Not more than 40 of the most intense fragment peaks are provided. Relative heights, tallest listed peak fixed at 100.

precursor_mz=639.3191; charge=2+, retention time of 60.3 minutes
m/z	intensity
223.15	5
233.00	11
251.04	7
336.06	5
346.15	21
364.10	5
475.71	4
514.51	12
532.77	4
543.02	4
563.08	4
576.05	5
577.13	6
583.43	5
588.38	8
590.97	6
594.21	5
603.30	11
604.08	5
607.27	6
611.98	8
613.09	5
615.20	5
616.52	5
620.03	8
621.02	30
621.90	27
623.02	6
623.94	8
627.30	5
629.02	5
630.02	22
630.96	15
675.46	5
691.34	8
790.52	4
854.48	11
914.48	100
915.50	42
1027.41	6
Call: M(diox)SLPDVDLDLK (very likely, 90%)
Modified residues: dioxidation on M1
Chemical formula: C54H92N12O21S
Share of listed intensity explained: 52%
Protein match: Neuroblast differentiation-associated protein AHNAK (AHNAK, Q09666)
Protein's organism: Homo sapiens
Identified fragments:
223.15	5	a2
233.00	11	b2-H2O
251.04	7	b2
336.06	5	a3
346.15	21	b3-H2O
364.10	5	b3
475.71	4	unknown
514.51	12	y9^2+
532.77	4	unknown
543.02	4	unknown
563.08	4	unknown
576.05	5	unknown
577.13	6	unknown
583.43	5	unknown
588.38	8	unknown
590.97	6	unknown
594.21	5	unknown
603.30	11	y5
604.08	5	unknown
607.27	6	unknown
611.98	8	unknown
613.09	5	unknown
615.20	5	unknown
616.52	5	unknown
620.03	8	unknown
621.02	30	unknown
621.90	27	unknown
623.02	6	unknown
623.94	8	unknown
627.30	5	unknown
629.02	5	unknown
630.02	22	precursor-H2O^2+
630.96	15	unknown
675.46	5	unknown
691.34	8	unknown
790.52	4	unknown
854.48	11	unknown
914.48	100	y8
915.50	42	y8 M+1
1027.41	6	unknown

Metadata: Recorded for this sample: organism: Homo sapiens; material: carotid artery tissue extracellular vesicles. Enzymatic digestion was performed using trypsin. The fragmentation method was CID, and the measurements were made on Orbitrap Fusion Lumos. Fragment masses are of low resolution, good to about 0.5 m/z.